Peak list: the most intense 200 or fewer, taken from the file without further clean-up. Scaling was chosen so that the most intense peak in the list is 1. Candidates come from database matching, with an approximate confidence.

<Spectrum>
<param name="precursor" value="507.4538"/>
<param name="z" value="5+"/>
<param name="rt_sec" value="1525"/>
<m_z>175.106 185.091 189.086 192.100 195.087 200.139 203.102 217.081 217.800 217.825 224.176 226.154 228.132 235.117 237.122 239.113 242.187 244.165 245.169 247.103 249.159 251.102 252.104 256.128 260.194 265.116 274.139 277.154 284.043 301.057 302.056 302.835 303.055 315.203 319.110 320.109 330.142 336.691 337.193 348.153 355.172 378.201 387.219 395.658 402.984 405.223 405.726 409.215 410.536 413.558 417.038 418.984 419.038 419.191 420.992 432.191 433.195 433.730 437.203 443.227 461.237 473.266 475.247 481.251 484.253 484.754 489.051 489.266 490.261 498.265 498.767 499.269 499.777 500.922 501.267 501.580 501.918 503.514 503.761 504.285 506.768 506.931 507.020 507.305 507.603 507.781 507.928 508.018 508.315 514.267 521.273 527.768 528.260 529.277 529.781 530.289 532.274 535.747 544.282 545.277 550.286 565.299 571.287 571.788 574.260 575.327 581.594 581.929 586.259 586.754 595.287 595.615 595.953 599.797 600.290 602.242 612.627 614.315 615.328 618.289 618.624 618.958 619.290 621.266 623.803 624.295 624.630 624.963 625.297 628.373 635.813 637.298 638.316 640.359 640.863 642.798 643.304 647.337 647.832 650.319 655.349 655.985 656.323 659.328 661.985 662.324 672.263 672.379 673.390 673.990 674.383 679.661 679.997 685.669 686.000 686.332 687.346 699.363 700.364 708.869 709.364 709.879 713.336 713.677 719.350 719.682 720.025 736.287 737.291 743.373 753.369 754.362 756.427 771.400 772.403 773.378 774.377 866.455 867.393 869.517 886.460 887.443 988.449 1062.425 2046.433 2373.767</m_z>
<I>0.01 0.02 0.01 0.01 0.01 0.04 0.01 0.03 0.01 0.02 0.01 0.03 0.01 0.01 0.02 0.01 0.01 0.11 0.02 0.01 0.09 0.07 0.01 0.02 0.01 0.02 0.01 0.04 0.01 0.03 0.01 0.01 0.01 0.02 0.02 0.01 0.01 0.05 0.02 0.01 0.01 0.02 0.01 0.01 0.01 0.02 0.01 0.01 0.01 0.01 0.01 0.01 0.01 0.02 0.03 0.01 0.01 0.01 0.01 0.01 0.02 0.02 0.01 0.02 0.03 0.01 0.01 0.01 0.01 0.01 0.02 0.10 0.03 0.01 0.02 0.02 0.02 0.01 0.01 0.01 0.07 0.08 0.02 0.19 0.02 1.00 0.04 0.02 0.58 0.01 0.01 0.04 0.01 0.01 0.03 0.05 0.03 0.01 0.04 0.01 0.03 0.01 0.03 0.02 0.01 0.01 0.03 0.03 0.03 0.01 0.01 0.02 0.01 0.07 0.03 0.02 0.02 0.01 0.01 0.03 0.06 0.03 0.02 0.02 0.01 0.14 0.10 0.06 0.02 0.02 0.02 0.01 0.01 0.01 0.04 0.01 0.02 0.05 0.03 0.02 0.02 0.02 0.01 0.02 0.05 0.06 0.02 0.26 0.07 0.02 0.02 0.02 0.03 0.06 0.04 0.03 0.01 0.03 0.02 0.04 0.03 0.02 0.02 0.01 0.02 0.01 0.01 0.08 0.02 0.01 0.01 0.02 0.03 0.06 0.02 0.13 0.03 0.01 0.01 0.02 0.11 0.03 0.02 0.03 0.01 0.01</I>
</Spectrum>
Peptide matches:
1. IYTTALSDRDQAGSSTGHPASRNK (99%)
Modifications: none; Chemical formula: C104H169N35O39; Calculated mass: 2532.2317 Da; Backbone bonds with an ion: 15 of 23; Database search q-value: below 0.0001; Measured neutral mass: 2532.233 Da
Ions assigned:
- 672.379: y6
- 624.295: y18^3
- 624.630: y18^3+i
- 249.159: a2
- 599.797: y12^2
- 624.963: y18^3+2i
- 685.669: y20^3
- 662.324: y19^3+i
- 336.691: y6^2
- 661.985: y19^3
- 527.768: y10^2
- 686.000: y20^3+i
- 277.154: b2
- 532.274: b5-H2O
- 571.287: y11^2
- 550.286: b5
- 484.253: y9^2
- 686.332: y20^3+2i
- 571.788: y11^2+i
- 461.237: b4-H2O
- 655.349: y6-NH3
- 625.297: y18^3+3i
- 256.128: internal-PAS
- 337.193: y6^2+i
- 719.350: y21^3
- 405.223: y7^2
- 378.201: b3
- 659.328: b12-H2O^2
- 475.247: y9-H2O^2
- 437.203: internal-YTTA
- 433.730: y8^2
- 866.455: y8
- 719.682: y21^3+i
- 595.287: y17^3
- 575.327: y5
- 504.285: y4
- 484.754: y9^2+i
- 274.139: internal-TTA
- 623.803: b11-H2O^2
- 405.726: y7^2+i
Probable co-eluting peptide: KLNESQAPK (2+), giving b2 242.187, y2 244.165, y3 315.203, y5 530.289, b6 700.364, b7 771.400, y7 773.378, y8 886.460

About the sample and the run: The sample was taken from Mus musculus. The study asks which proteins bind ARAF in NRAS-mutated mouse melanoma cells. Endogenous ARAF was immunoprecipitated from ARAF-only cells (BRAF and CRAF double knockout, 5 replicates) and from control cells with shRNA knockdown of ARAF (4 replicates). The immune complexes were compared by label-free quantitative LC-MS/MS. Cleaved with trypsin. The instrument in this experiment was Q Exactive HF-X; ions were fragmented by HCD.